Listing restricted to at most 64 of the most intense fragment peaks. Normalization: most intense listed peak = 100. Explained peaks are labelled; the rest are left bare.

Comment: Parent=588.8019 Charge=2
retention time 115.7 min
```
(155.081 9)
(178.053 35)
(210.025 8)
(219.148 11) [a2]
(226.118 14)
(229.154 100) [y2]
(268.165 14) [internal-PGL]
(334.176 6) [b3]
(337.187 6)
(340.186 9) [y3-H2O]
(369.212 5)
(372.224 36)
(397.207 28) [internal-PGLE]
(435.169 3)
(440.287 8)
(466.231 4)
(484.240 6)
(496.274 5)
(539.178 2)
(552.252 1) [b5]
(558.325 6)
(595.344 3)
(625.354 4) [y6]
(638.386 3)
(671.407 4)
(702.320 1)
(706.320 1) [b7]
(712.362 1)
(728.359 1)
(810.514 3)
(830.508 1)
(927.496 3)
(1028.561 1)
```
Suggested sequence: VFSMSPGLEPL (confidence 75%)
Precursor neutral mass: 1175.589 Da

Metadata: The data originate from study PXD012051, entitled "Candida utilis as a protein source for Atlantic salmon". The sample was obtained from Salmo salar. Experimental condition: material: blood plasma. Proteolytic enzyme: trypsin. The spectra were recorded on Q Exactive.